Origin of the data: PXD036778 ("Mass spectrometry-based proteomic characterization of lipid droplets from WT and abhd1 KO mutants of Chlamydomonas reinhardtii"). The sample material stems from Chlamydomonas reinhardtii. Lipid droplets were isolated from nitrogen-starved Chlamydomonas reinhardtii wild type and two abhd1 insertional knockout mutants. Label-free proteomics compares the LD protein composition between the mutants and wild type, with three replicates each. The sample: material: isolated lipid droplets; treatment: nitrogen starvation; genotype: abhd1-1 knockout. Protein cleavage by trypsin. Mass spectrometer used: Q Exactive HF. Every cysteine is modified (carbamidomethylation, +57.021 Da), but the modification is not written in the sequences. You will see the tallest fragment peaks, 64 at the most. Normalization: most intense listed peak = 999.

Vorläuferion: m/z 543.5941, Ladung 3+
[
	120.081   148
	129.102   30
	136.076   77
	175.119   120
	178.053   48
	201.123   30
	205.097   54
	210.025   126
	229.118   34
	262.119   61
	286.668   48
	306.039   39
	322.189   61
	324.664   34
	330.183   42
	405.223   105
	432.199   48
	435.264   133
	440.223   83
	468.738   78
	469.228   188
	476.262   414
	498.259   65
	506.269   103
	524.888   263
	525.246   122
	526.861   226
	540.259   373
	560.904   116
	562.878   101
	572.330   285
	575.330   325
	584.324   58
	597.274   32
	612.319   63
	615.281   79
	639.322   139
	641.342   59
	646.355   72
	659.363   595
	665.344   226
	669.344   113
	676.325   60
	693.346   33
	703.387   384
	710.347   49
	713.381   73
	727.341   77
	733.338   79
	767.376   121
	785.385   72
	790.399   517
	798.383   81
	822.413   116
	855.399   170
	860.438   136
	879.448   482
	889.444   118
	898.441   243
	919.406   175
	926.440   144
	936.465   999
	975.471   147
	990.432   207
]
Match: GM[+15.9949]RAPFGEGAVAFM[+15.9949]R, probability 0.99
Molecular formula: C70H109N21O20S2
Monoisotopic mass: 1627.7599 Da
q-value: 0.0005
Protein: Mitochondrial proton/calcium exchanger protein (CHLRE_15g639150v5, A0A2K3CWS2)
Location: 432-446
Precursor neutral mass: 1627.760 Da
Stretches of unproven order: G1-A4, P5-F6, F13-M14
Fragment assignments:
[
	120.081   148 [imm(F)]
	129.102   30 [?]
	136.076   77 [?]
	175.119   120 [y1]
	178.053   48 [?]
	201.123   30 [?]
	205.097   54 [?]
	210.025   126 [?]
	229.118   34 [?]
	262.119   61 [y4-NH3++]
	286.668   48 [?]
	306.039   39 [?]
	322.189   61 [?]
	324.664   34 [?]
	330.183   42 [?]
	405.223   105 [y3-CH4SO]
	432.199   48 [b4]
	435.264   133 [?]
	440.223   83 [?]
	468.738   78 [?]
	469.228   188 [y3]
	476.262   414 [y4-CH4SO]
	498.259   65 [?]
	506.269   103 [?]
	524.888   263 [?]
	525.246   122 [?]
	526.861   226 [?]
	540.259   373 [y4]
	560.904   116 [?]
	562.878   101 [?]
	572.330   285 [?]
	575.330   325 [y5-CH4SO]
	584.324   58 [?]
	597.274   32 [?]
	612.319   63 [b6-CH4SO]
	615.281   79 [?]
	639.322   139 [y5]
	641.342   59 [?]
	646.355   72 [?]
	659.363   595 [?]
	665.344   226 [?]
	669.344   113 [b7-CH4SO]
	676.325   60 [b6]
	693.346   33 [y6-NH3]
	703.387   384 [y7-CH4SO]
	710.347   49 [y6]
	713.381   73 [?]
	727.341   77 [?]
	733.338   79 [b7]
	767.376   121 [y7]
	785.385   72 [?]
	790.399   517 [?]
	798.383   81 [b8-CH4SO]
	822.413   116 [?]
	855.399   170 [?]
	860.438   136 [?]
	879.448   482 [?]
	889.444   118 [y9-CH4SO]
	898.441   243 [?]
	919.406   175 [b9]
	926.440   144 [b10-CH4SO]
	936.465   999 [?]
	975.471   147 [?]
	990.432   207 [b10]
]